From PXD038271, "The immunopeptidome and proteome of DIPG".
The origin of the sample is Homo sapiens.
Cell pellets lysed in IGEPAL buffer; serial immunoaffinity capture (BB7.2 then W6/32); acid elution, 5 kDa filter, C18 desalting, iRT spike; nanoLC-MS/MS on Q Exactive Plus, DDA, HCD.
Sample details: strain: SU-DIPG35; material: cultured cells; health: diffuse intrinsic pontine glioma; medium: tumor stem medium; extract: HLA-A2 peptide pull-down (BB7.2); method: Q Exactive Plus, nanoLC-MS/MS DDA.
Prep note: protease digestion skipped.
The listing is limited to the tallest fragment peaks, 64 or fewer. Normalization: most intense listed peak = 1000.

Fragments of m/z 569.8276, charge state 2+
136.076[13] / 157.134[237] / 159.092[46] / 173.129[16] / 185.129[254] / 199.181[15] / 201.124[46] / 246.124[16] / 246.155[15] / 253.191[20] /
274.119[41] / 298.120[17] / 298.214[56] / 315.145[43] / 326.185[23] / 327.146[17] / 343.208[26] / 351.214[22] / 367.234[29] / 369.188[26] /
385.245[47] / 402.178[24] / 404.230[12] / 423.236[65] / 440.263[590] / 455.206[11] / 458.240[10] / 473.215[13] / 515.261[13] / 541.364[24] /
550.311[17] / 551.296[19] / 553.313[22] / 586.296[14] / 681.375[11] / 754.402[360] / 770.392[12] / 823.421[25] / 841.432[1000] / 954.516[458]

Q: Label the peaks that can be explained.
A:
246.155 → y2+ +RA
343.208 → y3+ +P
440.263 → y4+ +P
754.402 → y6+ +WQ
841.432 → y7+ +S
954.516 → y8+ +I
185.129 → b2+ +AL
298.214 → b3+ +I
385.245 → b4+ +S
326.185 → y3-NH3+
423.236 → y4-NH3+
551.296 → y5-NH3+
369.188 → y6-NH3++
823.421 → y7-H2O+
367.234 → b4-H2O+
553.313 → b5-H2O+
681.375 → b6-H2O+
157.134 → a2+
173.129 → int. IS-CO
201.124 → int. IS
246.124 → int. SW-CO
274.119 → int. SW
315.145 → int. WQ
351.214 → int. PPR
402.178 → int. SWQ
515.261 → int. ISWQ
159.092 → immonium W

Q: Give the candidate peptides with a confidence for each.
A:
1) ALISWQPPRA - very high

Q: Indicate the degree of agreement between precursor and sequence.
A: Calc. m/z 569.8220, error +9.8 ppm.

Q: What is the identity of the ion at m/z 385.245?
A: The annotation at m/z 385.245 is b4+, which stands for the first 4 residues (ALIS), charge 1+.